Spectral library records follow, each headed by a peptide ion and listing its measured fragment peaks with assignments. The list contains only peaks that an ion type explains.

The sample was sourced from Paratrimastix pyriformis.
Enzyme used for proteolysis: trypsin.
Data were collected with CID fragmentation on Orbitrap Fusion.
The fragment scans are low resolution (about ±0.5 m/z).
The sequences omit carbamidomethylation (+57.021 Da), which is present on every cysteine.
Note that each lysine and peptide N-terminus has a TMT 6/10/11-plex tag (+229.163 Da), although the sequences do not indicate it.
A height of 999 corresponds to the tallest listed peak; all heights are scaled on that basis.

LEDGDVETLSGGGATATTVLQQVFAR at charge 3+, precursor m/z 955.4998
393.3 → 313 y3+
394.2 → 63 y3+ M+1
492.3 → 219 y4+
620.3 → 264 y5+
748.4 → 319 y6+
749.5 → 141 y6+ M+1
816.5 → 125 b15++
858.3 → 95 b6+
861.5 → 540 y7+
944.1 → 608 b18-H2O++
960.7 → 63 y8+
987.6 → 113 b7+
988.7 → 89 b7+ M+1
994.0 → 999 b19-H2O++
1002.6 → 56 b19++
1059.3 → 225 b20++
1061.8 → 214 y9+
1062.7 → 66 y9+ M+1
1088.5 → 72 b8+
1162.8 → 164 y10+
1163.9 → 86 y10+ M+1
1201.7 → 321 b9+
1202.8 → 241 b9+ M+1
1233.8 → 72 y11+
1235.0 → 61 y11+ M+1
1288.8 → 101 b10+
1335.0 → 66 y12+
1335.8 → 56 y12+ M+1
1345.7 → 99 b11+
1402.8 → 62 b12+
1531.0 → 56 b14+
Estimated probability: 99%

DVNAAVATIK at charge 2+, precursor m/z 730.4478
345.2 → 315 b1+
376.3 → 686 y1+
377.2 → 58 y1+ M+1
444.3 → 224 b2+
489.4 → 801 y2+
490.4 → 98 y2+ M+1
558.3 → 290 b3+
590.4 → 402 y3+
601.3 → 89 a4+
629.4 → 397 b4+
661.4 → 658 y4+
672.4 → 74 a5+
721.7 → 999 precursor-H2O++
742.4 → 55 y5-H2O+
760.5 → 343 y5+
799.5 → 542 b6+
831.6 → 319 y6+
870.5 → 326 b7+
902.6 → 213 y7+
953.6 → 142 b8-H2O+
971.6 → 249 b8+
1016.7 → 279 y8+
1017.7 → 53 y8+ M+1
1066.7 → 200 b9-H2O+
1084.6 → 71 b9+
1115.8 → 183 y9+
Estimated probability: 99%